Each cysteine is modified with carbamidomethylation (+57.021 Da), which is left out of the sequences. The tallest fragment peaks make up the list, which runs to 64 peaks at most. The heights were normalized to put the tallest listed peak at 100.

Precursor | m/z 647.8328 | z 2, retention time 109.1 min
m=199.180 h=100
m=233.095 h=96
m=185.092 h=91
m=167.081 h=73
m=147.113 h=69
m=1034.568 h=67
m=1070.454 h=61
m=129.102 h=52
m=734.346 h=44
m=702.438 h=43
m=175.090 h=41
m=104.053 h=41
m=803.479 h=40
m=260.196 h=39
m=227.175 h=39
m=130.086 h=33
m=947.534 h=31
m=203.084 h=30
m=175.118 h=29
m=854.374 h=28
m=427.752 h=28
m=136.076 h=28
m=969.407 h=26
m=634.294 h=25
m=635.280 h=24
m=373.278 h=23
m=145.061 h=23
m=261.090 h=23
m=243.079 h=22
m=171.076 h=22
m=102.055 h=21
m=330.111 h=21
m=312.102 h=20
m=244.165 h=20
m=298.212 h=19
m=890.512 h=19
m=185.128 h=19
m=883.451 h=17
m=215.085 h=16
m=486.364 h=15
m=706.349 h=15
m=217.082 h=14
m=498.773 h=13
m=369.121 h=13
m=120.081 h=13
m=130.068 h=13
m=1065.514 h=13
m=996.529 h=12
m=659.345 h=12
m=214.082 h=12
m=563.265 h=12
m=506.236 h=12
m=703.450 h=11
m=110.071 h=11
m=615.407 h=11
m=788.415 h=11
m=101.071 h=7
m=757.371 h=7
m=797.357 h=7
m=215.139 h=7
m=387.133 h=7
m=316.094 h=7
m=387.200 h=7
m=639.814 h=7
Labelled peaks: 233.095 a2, 147.113 y1, 1034.568 y10, 129.102 y1-H2O, 702.438 y6, 104.053 imm M, 803.479 y7, 260.196 y2, 130.086 y1-NH3, 947.534 y9, 373.278 y3, 261.090 b2, 243.079 b2-H2O, 102.055 a1, 330.111 b3-H2O, 890.512 y8, 486.364 y4, 615.407 y5, 387.133 b4-H2O
Hits:
#1 EMSGSTSELLIK: confident
Mods: none
Chemical formula: C54H95N13O21S
Theoretical neutral mass: 1293.6486 Da
Error: +1.9 ppm
Intensity explained: 39%
From protein: E3 ubiquitin-protein ligase RAD18 (RAD18, Q9NS91)
Protein positions: 140-151
Protein's organism: Homo sapiens
Precursor neutral mass: 1293.651 Da
Residues the ladder does not order: E1-M2

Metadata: This one is from Homo sapiens. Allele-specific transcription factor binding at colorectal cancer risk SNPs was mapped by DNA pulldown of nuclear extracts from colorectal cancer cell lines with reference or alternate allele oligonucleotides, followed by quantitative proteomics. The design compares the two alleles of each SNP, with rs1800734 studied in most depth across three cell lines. The sample: strain: LoVo. For digestion, trypsin was used. MS/MS fragmentation: HCD.